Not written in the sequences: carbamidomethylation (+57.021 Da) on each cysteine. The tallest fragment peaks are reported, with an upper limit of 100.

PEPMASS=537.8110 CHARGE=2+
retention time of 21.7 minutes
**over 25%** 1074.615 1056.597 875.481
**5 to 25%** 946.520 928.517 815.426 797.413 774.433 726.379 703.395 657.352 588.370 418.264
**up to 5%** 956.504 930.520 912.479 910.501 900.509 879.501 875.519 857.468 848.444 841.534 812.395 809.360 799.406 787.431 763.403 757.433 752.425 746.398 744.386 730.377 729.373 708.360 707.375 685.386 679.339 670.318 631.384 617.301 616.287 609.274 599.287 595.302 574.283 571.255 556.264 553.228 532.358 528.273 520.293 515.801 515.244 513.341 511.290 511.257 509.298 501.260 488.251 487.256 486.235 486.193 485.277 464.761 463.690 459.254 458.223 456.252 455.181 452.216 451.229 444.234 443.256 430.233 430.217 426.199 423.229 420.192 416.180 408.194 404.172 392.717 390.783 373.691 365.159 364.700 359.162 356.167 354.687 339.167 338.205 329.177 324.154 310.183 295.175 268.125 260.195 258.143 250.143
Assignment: KATADGLSALK (secure)
Modifications: none
Precursor error: -0.6 ppm
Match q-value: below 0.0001
Protein match: Translocation and assembly module TamB C-terminal domain-containing protein (CCNA_01676, A0A0H3C8I6)
Position in protein: 298-308
Measured neutral mass: 1073.607 Da
Order taken from the database: G6-L7
Annotated peaks:
260.195  y(2)+ +LK
418.264  y(4)+ +SA
588.370  y(6)+ +GL
703.395  y(7)+ +D
774.433  y(8)+ +A
875.481  y(9)+ +T
946.520  y(10)+ +A
487.256  b(5)+
657.352  b(7)+ +GL
329.177  b(7)++
744.386  b(8)+ +S
815.426  b(9)+ +A
928.517  b(10)+ +L
464.761  b(10)++
513.341  y(5)-H2O+
685.386  y(7)-H2O+
857.468  y(9)-H2O+
726.379  b(8)-H2O+
797.413  b(9)-H2O+
910.501  b(10)-H2O+
456.252  b(10)-NH3++
459.254  a(5)+
787.431  a(9)+
900.509  a(10)+
1074.615  prec+
258.143  internal-GLS

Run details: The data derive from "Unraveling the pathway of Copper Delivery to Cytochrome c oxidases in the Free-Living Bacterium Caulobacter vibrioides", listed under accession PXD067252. The sample was sourced from Caulobacter vibrioides NA1000. Experimental condition: strain: NA1000; material: whole cells. The digest was prepared with trypsin. Which instrument? timsTOF Pro.